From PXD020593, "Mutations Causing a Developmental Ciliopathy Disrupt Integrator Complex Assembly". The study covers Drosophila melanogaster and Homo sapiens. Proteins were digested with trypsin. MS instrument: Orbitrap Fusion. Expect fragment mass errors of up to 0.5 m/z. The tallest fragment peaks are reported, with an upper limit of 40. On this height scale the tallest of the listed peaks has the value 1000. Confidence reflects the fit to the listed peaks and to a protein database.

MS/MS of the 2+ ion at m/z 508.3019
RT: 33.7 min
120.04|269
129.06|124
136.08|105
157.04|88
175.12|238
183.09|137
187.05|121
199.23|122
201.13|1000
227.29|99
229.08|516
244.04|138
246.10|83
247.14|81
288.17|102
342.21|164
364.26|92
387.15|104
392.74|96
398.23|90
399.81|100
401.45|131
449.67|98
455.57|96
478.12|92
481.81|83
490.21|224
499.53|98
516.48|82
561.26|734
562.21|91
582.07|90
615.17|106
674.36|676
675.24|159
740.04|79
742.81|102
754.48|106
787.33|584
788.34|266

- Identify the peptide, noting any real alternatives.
  DLLLC[Carbamidomethyl]LLR
Probability correct: 99%

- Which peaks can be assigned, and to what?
  y1 (175.12); y2 (288.17); y4 (561.26); y5 (674.36); y6 (787.33); b2 (229.08); b3 (342.21); b5 (615.17); y1-H2O (157.04); a2 (201.13); p-H2O^2 (499.53); y4 13C (562.21); y5 13C (675.24); y6 13C (788.34)

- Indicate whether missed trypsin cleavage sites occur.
  No missed sites.

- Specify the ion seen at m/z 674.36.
  m/z 674.36 is assigned as y5, that is, the last 5 residues (LCLLR), charge 1+.

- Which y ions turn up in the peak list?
  y1, y2, y4, y5 and y6.

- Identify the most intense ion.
  The peak at m/z 201.13 belongs to a2, i.e. the first 2 residues (DL), charge 1+, minus CO.